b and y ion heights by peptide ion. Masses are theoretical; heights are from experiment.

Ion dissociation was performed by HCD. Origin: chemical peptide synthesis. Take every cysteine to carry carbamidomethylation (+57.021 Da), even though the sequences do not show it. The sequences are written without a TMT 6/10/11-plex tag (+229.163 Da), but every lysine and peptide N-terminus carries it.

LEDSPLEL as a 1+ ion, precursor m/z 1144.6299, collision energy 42
132.10	1	y1
343.25	41	b1
472.30	35	b2
587.32	100	b3
674.36	14	b4
771.41	4	b5
884.49	2	b6

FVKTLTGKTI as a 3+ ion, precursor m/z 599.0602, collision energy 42
132.10	5	y1
233.15	5	y2
377.24	100	b1
417.29	37	b3++
467.81	65	b4++
476.31	54	b2
524.35	47	b5++
574.88	32	b6++
590.41	19	y3
603.39	19	b7++
647.43	63	y4
660.44	30	y8++
709.97	39	y9++
748.48	82	y5
833.56	14	b3
861.56	33	y6
934.61	9	b4
962.61	39	y7
1205.77	7	b7

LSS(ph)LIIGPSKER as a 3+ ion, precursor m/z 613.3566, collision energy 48
175.12	100	y1
304.16	10	y2
343.25	97	b1
423.26	12	y5++
430.29	76	b2
451.77	15	y6++
508.31	11	y7++
564.85	4	y8++
823.45	3	b5
845.50	14	y5
902.53	34	y6
1015.61	22	y7
1128.69	7	y8

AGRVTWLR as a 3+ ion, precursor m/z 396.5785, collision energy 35
175.12	100	y1
257.67	46	b3++
288.17	3	y4++
288.20	30	y2
301.21	13	b1
307.20	2	b4++
357.73	16	b5++
358.23	23	b2
415.75	5	y6++
444.26	13	y7++
450.77	48	b6++
474.28	55	y3
507.31	36	b7++
575.33	61	y4
674.40	24	y5
830.50	2	y6
900.53	4	b6

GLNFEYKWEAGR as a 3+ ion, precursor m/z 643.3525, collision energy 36
175.12	96	y1
232.14	8	y2
287.19	22	b1
303.18	84	y3
400.28	23	b2
432.22	15	y4
514.32	52	b3
569.81	77	y7++
618.30	41	y5
634.34	9	y8++
655.88	100	b7++
661.39	32	b4
707.87	18	y9++
748.92	47	b8++
764.89	34	y10++
790.43	57	b5
813.44	94	b9++
821.43	15	y11++
848.96	30	b10++
877.47	70	b11++
953.49	18	b6
975.56	10	y6
1138.62	16	y7
1267.66	8	y8
1528.77	5	y10

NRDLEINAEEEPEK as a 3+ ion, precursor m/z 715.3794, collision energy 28
301.69	36	y3++
308.17	18	b3++
376.28	16	y1
429.24	13	b5++
485.78	6	b6++
505.32	8	y2
542.80	23	b7++
578.32	17	b8++
602.37	96	y3
615.34	3	b3
642.84	45	b9++
707.36	61	b10++
731.41	21	y4
771.88	100	b11++
820.41	2	b12++
857.47	3	b5
860.46	15	y5
884.93	4	b13++
970.55	2	b6
989.50	7	y6
1060.54	2	y7
1084.59	2	b7
1155.63	2	b8
1174.58	2	y8
1284.67	2	b9
1413.72	2	b10
1542.76	2	b11

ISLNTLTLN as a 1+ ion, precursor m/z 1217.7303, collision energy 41
133.06	3	y1
246.14	2	y2
343.25	72	b1
430.29	100	b2
543.37	39	b3
657.41	84	b4
758.46	37	b5
871.55	10	b6
972.59	4	b7

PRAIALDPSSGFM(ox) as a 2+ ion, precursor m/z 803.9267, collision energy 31
166.05	36	y1
313.12	19	y2
370.14	7	y3
426.29	1	b6++
457.18	10	y4
483.80	100	b7++
532.33	5	b8++
544.21	2	y5
575.84	6	b9++
619.36	7	b10++
641.26	47	y6
647.87	29	b11++
667.45	5	b4
721.40	21	b12++
738.48	5	b5
756.29	2	y7
851.57	11	b6
966.59	80	b7
1150.68	7	b9
1237.71	3	b10
1294.73	6	b11
1441.80	2	b12

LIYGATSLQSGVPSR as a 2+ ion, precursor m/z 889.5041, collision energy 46
175.12	38	y1
262.15	3	y2
343.25	100	b1
359.20	27	y3
456.34	35	b2
458.27	6	y4
515.29	8	y5
602.33	6	y6
619.40	14	b3
676.42	24	b4
730.38	3	y7
747.46	15	b5
843.47	3	y8
848.51	8	b6
930.50	3	y9
935.54	8	b7
1031.55	2	y10
1102.59	1	y11
1159.61	5	y12
1263.71	1	b10
1322.67	4	y13
1435.75	2	y14

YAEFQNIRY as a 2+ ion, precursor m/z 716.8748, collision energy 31
182.08	4	y1
338.18	9	y2
393.23	44	b1
451.27	9	y3
464.27	25	b2
565.31	16	y4
593.31	100	b3
626.34	49	b8++
693.37	11	y5
740.38	55	b4
840.44	61	y6
868.44	61	b5
969.48	30	y7
982.48	84	b6
1040.52	81	y8
1095.57	25	b7

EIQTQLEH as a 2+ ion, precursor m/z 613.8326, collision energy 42
156.08	100	y1
285.12	9	y2
359.21	32	b1
398.20	6	y3
472.30	40	b2
600.36	47	b3
701.40	23	b4
829.46	32	b5
942.55	8	b6

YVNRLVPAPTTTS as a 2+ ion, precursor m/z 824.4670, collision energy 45
106.05	4	y1
207.10	28	y2
308.15	6	y3
393.23	100	b1
409.19	3	y4
487.80	27	b6++
492.30	79	b2
506.25	21	y5
536.33	24	b7++
571.85	14	b8++
577.28	1	y6
606.34	39	b3
620.37	6	b9++
670.90	3	b10++
674.34	4	y7
721.42	10	b11++
762.45	32	b4
875.53	11	b5
974.60	8	b6
1071.65	3	b7
1142.69	6	b8
1156.63	4	y11
1255.70	3	y12

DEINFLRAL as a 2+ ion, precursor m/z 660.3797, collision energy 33
132.10	4	y1
203.14	14	y2
345.20	36	b1
359.24	8	y3
472.32	5	y4
474.24	34	b2
559.31	100	b7++
587.32	19	b3
594.83	26	b8++
619.39	6	y5
701.37	45	b4
733.44	11	y6
846.52	16	y7
848.44	35	b5
961.52	12	b6
975.56	22	y8